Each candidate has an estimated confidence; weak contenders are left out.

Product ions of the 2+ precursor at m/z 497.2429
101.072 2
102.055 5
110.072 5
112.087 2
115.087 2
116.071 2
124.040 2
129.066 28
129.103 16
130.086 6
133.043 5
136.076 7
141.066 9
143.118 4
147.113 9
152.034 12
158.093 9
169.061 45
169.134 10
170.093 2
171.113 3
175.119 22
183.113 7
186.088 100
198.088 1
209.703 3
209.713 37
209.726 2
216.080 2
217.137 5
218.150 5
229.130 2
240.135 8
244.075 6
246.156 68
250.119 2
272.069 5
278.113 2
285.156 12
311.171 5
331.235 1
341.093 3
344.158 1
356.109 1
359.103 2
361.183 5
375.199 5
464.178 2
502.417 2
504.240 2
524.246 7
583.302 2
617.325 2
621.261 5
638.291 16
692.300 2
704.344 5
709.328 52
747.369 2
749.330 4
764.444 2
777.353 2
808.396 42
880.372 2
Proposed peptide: GQVANYDAR
ID confidence: very strong, 99%
Alternatives: none
Molecular formula: C41H64N14O15; Bonds covered: 7 of 8; Precursor neutral mass: 992.471 Da
Assignments:
101.072 2 imm(Q)
102.055 5 ?
110.072 5 ?
112.087 2 imm(R-NH3)
115.087 2 ?
116.071 2 ?
124.040 2 ?
129.066 28 ?
129.103 16 ?
130.086 6 ?
133.043 5 ?
136.076 7 imm(Y)
141.066 9 ?
143.118 4 int VA-CO
147.113 9 ?
152.034 12 ?
158.093 9 a2
169.061 45 b2-NH3
169.134 10 ?
170.093 2 ?
171.113 3 int VA
175.119 22 y1
183.113 7 ?
186.088 100 b2
198.088 1 ?
209.703 3 ?
209.713 37 ?
209.726 2 ?
216.080 2 ?
217.137 5 ?
218.150 5 ?
229.130 2 y2-NH3
240.135 8 ?
244.075 6 ?
246.156 68 y2
250.119 2 int NY-CO
272.069 5 ?
278.113 2 int NY
285.156 12 b3
311.171 5 ?
331.235 1 ?
341.093 3 ?
344.158 1 y3-NH3
356.109 1 ?
359.103 2 ?
361.183 5 y3
375.199 5 ?
464.178 2 int ANYD
502.417 2 ?
504.240 2 ?
524.246 7 y4
583.302 2 ?
617.325 2 ?
621.261 5 y5-NH3
638.291 16 y5
692.300 2 y6-NH3
704.344 5 ?
709.328 52 y6
747.369 2 ?
749.330 4 ?
764.444 2 ?
777.353 2 ?
808.396 42 y7
880.372 2 ?

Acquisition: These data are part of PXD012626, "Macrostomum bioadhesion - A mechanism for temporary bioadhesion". The biological source of the sample is Macrostomum lignano. Sample details: strain: DV1; material: tail tissue; extract: deglycosylated. Proteolysis: trypsin. Instrument used: Q Exactive. Fragmentation used: HCD.